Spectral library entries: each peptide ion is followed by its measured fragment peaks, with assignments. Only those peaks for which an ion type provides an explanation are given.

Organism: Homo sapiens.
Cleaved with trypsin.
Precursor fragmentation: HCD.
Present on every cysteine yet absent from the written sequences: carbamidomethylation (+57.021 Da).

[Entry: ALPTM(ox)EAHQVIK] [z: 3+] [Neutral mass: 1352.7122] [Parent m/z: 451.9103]
(110.071, 10)(imm. H) (129.102, 28)(y(1)-H2O) (130.086, 17)(y(1)-NH3) (147.112, 27)(y(1)) (157.133, 100)(a(2))
(185.128, 24)(b(2)) (260.196, 15)(y(2)) (390.536, 58)(y(10)^3) (436.229, 15)(internal-AHQV) (486.250, 9)(y(8)^2)
(487.323, 9)(y(4)) (504.777, 11)(y(9)-CH4SO^2) (512.252, 6)(b(5)-H2O) (536.776, 27)(y(9)^2) (553.303, 24)(y(10)-CH4SO^2)
(576.297, 8)(y(10)-H2O^2) (585.301, 58)(y(10)^2) (624.382, 11)(y(5)) (683.281, 6)(internal-PTM(ox)EAH) (695.417, 8)(y(6))
(824.457, 15)(y(7)) (907.494, 10)(y(8)-CH4SO) (971.499, 8)(y(8)) (1072.544, 5)(y(9))
Probability correct: 99%